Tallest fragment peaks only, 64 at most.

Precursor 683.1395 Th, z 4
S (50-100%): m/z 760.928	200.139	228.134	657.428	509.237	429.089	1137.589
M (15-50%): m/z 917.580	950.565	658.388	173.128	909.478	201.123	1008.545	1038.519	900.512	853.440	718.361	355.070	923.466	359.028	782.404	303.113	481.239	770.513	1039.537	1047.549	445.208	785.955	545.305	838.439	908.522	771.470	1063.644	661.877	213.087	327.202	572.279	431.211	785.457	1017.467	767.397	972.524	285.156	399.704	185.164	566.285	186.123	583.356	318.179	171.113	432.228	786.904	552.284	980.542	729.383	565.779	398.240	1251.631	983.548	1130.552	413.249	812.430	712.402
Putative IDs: {"(cam)-GGKIGLFGGAGVGKTVLIM(ox)ELINNVAK": "25%", "GGK(cam)IGLFGGAGVGKTVLIM(ox)ELINNVAK": "10%"}
The doubt is over which residue is modified.
Annotation, taking the likeliest candidate: 200.139 [y2-H2O] | 201.123 [y2-NH3] | 413.249 [b4] | 545.305 [y5] | 583.356 [b6] | 658.388 [y6] | 771.470 [y7] | 785.457 [b17 2+] | 785.955 [b17 2+ 13C] | 900.512 [y8] | 972.524 [b11] | 983.548 [y9-CH4SO] | 1047.549 [y9]

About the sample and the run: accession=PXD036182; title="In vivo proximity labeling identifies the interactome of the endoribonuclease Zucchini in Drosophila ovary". Origin (species): Drosophila melanogaster. Recorded for this sample: material: ovary; genotype: transgenic Zucchini-TurboID; treatment: bait: Zucchini-TurboID; extract: streptavidin-enriched biotinylated peptides. Proteolysis was carried out with trypsin. Fragment spectra were generated by HCD and measured on Orbitrap Eclipse.